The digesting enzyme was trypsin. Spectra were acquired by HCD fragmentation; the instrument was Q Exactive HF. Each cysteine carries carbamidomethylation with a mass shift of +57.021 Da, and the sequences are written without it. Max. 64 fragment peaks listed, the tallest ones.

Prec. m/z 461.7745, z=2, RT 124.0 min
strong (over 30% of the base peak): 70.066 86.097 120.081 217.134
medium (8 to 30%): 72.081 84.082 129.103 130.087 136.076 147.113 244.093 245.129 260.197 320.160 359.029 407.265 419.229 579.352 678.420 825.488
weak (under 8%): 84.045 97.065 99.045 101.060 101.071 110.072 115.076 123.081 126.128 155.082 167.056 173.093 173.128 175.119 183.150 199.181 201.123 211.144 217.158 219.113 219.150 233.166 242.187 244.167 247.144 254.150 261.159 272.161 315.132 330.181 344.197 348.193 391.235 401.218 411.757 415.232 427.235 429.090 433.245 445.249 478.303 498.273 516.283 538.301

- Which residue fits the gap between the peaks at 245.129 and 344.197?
  The spacing comes out at 99.068. That corresponds to valine (V), residue mass 99.068.

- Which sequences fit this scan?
  PFVTAFLK (99%)

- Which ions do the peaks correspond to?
  70.066 [immonium P], 72.081 [immonium V], 84.082 [immonium K-NH3], 86.097 [immonium L/I], 120.081 [immonium F], 129.103 [y_1-H2O], 130.087 [y_1-NH3], 147.113 [y_1], 155.082 [internal TA-H2O], 173.093 [internal TA], 173.128 [internal VT-CO], 201.123 [internal VT], 217.134 [a_2], 219.113 [internal AF], 219.150 [internal FV-CO], 233.166 [internal FL-CO], 242.187 [y_2-H2O], 245.129 [b_2], 247.144 [internal FV], 254.150 [internal VTA-H2O], 260.197 [y_2], 261.159 [internal FL], 272.161 [internal VTA], 320.160 [internal TAF], 330.181 [internal FVT-H2O], 344.197 [b_3], 348.193 [internal FVT], 407.265 [y_3], 419.229 [internal FVTA], 427.235 [b_4-H2O], 433.245 [internal TAFL], 445.249 [b_4], 478.303 [y_4], 498.273 [b_5-H2O], 516.283 [b_5], 579.352 [y_5], 678.420 [y_6], 825.488 [y_7]

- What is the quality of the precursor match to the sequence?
  From the calculated m/z, 461.7735, an error of +2.2 ppm follows.

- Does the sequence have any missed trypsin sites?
  Count: 0.

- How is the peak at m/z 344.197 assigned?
  The ion at m/z 344.197 is b_3, corresponding to the first 3 residues (PFV), charge 1+.